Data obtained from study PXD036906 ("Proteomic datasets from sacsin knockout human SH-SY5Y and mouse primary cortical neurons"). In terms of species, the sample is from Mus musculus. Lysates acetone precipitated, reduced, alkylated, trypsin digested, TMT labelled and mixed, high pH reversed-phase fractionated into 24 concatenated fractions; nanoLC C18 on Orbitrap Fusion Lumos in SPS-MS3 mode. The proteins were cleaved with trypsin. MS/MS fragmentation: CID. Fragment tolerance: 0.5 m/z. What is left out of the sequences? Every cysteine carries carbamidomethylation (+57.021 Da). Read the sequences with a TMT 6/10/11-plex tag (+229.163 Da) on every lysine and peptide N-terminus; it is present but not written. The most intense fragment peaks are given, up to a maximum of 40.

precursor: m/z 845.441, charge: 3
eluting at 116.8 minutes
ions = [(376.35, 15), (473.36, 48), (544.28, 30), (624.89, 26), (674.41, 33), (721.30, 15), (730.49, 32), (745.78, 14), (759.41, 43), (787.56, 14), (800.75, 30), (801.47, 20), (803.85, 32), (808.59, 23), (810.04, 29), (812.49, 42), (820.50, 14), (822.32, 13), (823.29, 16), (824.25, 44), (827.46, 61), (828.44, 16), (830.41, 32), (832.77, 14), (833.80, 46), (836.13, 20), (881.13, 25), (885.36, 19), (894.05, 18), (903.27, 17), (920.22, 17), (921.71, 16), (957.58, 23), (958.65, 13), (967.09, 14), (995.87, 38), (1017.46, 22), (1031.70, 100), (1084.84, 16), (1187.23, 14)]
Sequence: VCCDYALHVGITWWAPK, probability 99%
Mods: only the fixed ones | Molecular formula: C112[13C]8H178N26[15N]2O28S2 | Intensity explained: 42% | Backbone bonds with an ion: 8 of 16 | Protein's organism: Mus musculus | Neutral mass: 2533.301 Da | Residues whose order the peaks leave open: V1-H8, G10-I11
Fragment ions: 1031.70 = b15++; 473.36 = y2; 759.41 = b11++; 995.87 = b14++; 674.41 = b9++; 730.49 = y4; 544.28 = y3; 810.04 = b12++; 624.89 = b8++; 1017.46 = y6; 894.05 = b13-H2O++; 903.27 = b13++; 376.35 = y1